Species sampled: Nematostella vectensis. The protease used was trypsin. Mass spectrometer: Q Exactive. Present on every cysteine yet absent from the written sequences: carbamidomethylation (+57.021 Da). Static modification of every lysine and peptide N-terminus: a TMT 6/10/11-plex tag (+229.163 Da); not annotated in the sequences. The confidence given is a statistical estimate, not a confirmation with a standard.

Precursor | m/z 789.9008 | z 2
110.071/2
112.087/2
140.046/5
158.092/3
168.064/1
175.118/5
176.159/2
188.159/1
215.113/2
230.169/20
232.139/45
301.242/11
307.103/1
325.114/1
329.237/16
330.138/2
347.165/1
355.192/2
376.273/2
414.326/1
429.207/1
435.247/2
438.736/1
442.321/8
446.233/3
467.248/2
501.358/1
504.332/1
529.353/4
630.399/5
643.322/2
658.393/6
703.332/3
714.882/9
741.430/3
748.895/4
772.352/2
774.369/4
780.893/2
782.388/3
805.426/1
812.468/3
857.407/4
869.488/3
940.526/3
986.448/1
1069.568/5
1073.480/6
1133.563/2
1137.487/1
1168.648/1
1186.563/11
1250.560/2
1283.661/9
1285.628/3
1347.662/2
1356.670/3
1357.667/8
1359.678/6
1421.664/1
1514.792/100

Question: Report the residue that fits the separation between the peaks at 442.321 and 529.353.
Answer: The residue mass of serine (S) is 87.032, which matches the gap of 87.032.

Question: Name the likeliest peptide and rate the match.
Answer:
* VLSEM(+15.99)AGAEVDGR | confident

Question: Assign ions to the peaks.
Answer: 175.118 is y1 +R, 232.139 is y2 +G, 347.165 is y3 +D, 446.233 is y4 +V, 703.332 is y7 +GAE, 774.369 is y8 +A, 1137.487 is y11 +SEM(+15.99), 1250.560 is y12 +L, 329.237 is b1 +V, 442.321 is b2 +L, 529.353 is b3 +S, 658.393 is b4 +E, 805.426 is b5 +M(+15.99), 1133.563 is b9, 1347.662 is b11 +VD, 158.092 is y1-NH3, 215.113 is y2-NH3, 330.138 is y3-NH3, 429.207 is y4-NH3, 857.407 is y9-CH4SO, 986.448 is y10-CH4SO, 1073.480 is y11-CH4SO, 1186.563 is y12-CH4SO, 741.430 is b5-CH4SO, 812.468 is b6-CH4SO, 869.488 is b7-CH4SO, 940.526 is b8-CH4SO, 1069.568 is b9-CH4SO, 1283.661 is b11-CH4SO, 301.242 is a1, 414.326 is a2, 501.358 is a3, 630.399 is a4, 780.893 is parent-H2O 2+, 112.087 is imm(R-NH3), 230.169 is cleaved tag

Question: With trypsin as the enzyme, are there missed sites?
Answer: Missed sites: 0.

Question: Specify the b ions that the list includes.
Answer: b1, b2, b3, b4, b5, b9 and b11.